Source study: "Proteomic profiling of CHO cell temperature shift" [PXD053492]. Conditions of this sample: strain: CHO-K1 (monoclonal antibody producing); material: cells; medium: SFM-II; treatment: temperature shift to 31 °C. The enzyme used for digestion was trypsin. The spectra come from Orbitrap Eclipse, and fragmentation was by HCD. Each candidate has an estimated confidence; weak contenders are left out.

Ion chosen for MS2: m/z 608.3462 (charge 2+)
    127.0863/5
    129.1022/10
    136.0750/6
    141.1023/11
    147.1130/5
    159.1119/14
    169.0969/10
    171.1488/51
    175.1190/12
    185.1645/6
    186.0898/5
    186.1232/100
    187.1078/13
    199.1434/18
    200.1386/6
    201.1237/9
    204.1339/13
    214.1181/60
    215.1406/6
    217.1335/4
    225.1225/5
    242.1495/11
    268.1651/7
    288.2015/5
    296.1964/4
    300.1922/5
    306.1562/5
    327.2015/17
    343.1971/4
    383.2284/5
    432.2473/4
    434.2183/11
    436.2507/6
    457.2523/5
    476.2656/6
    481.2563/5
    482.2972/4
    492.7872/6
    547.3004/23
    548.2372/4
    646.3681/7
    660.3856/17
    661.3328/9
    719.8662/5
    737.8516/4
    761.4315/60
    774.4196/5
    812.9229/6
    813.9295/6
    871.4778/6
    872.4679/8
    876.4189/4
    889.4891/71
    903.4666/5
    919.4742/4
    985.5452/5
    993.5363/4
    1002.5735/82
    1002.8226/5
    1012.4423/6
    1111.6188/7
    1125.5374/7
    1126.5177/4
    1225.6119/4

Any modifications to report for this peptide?
No modification to report.

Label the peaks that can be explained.
175.12 -> y1 | 306.16 -> y2 | 434.22 -> y3 | 547.30 -> y4 | 660.39 -> y5 | 761.43 -> y6 | 889.49 -> y7 | 1002.57 -> y8 | 214.12 -> b2 | 327.20 -> b3 | 871.48 -> y7-H2O | 872.47 -> y7-NH3 | 985.55 -> y8-NH3 | 492.79 -> y8-H2O++ | 186.12 -> a2 | 215.14 -> int TL | 242.15 -> int LQ | 343.20 -> int LQT

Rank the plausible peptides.
1. NVLQTLLQMR	almost certain, 99%

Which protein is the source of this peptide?
Mitochondrial ribosomal protein S35 (A0A8C2MKH3), residues 258 to 267; it is shared, with other genes numbering 2.

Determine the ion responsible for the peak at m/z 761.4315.
The identity of the m/z 761.4315 peak is y6: the last 6 residues (TLLQMR), charge 1+.

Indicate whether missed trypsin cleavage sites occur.
Zero missed sites.